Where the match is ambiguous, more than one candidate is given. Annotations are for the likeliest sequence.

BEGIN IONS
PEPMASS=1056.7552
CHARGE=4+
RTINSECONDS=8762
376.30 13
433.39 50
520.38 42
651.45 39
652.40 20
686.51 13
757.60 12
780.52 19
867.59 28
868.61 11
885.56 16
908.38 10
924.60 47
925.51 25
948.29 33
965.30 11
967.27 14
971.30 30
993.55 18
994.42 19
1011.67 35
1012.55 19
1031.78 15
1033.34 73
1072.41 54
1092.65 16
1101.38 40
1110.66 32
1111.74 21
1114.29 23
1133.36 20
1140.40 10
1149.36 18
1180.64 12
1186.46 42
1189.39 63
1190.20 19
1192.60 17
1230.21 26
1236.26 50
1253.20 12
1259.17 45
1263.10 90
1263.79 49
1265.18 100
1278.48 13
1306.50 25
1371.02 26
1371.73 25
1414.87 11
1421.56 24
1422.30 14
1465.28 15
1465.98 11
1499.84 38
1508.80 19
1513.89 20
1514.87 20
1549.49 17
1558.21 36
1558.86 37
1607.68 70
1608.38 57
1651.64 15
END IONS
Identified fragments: [(376.30, "y1"), (433.39, "y2"), (520.38, "y3"), (651.45, "y4"), (652.40, "y4 M+1"), (686.51, "b4"), (757.60, "b12++"), (780.52, "y5"), (867.59, "y6"), (868.61, "y6 M+1"), (885.56, "b6"), (924.60, "y7"), (967.27, "b16++"), (993.55, "y8-H2O"), (1011.67, "y8"), (1012.55, "y8 M+1"), (1031.78, "b17++"), (1092.65, "y9-H2O"), (1110.66, "y9"), (1111.74, "y9 M+1"), (1189.39, "b20++"), (1192.60, "y10-NH3"), (1230.21, "y22-H2O++"), (1306.50, "b22++"), (1371.02, "b23++"), (1414.87, "b11"), (1421.56, "b24++"), (1513.89, "b12"), (1514.87, "b12 M+1"), (1558.21, "b27++"), (1607.68, "b28++")]
Sequence: [TMT6plex]-EQAQQAGLDDEVPHGQESDLFSETSSVVSGSEMSGK[TMT6plex]
Certainty: 0.99
PTMs: a TMT 6/10/11-plex tag on the N-terminus and a TMT 6/10/11-plex tag on K36
Calculated monoisotopic mass: 4222.9854 Da
Error: +1.5 ppm
Explained intensity: 44%
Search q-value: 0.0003
Protein match: Elongator complex protein 1 (ELP1, O95163)
Organism: Homo sapiens

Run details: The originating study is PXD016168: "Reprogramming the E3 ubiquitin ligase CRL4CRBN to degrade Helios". Sample organism: Homo sapiens. Sample conditions: run type: fraction series; strain: Jurkat; material: cells; health: T-cell acute lymphoblastic leukemia cell line; time: 4 hours; tmt channels: vehicle (DMSO) x3, ALV1 1 µM, ALV2 1 µM; fraction: 18. Cleaved with trypsin. Mass spectrometer: Orbitrap Fusion Lumos. Fragmentation method: CID. Fragment masses are of low resolution, good to about 0.5 m/z.